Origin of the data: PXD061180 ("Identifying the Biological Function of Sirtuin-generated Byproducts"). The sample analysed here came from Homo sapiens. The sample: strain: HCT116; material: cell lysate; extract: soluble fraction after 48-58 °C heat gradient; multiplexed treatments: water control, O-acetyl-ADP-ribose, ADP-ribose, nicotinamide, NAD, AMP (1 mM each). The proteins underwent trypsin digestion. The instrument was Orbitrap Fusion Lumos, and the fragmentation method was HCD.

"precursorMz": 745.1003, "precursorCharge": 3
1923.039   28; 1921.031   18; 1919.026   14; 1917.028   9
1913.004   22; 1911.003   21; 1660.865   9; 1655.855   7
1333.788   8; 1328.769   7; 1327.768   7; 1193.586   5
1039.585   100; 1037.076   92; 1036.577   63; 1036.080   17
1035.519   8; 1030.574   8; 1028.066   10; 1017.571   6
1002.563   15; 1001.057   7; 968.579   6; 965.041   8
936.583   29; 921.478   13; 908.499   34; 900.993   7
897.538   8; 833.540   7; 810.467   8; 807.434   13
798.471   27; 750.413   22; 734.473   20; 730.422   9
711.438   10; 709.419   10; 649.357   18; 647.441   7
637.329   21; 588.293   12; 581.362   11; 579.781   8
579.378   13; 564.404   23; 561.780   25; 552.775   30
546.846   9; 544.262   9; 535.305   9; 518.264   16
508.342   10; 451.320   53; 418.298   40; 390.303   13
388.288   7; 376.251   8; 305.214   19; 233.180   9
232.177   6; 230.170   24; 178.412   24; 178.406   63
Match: [TMTpro]-IYQTTTERPFIQK[TMTpro], 99%
Modifications: a TMTpro tag on the N-terminus and a TMTpro tag on K13
Molecular formula: C90[13C]14H167N21[15N]4O28
Calculated mass: 2232.2763 Da
Intensity explained: 22%
Backbone bonds with an ion: 8 of 12
Protein: Autophagy protein 5 (ATG5, Q9H1Y0)
Organism: Homo sapiens
Order taken from the database: T5-E7, P9-I11
Assignments: 305.21 (whole tag), 390.30 (a1), 418.30 (b1), 451.32 (y1), 546.85 (y6²⁺), 579.38 (y2), 581.36 (b2), 649.36 (b8²⁺), 709.42 (b3), 810.47 (b4), 908.50 (y12²⁺), 936.58 (y5)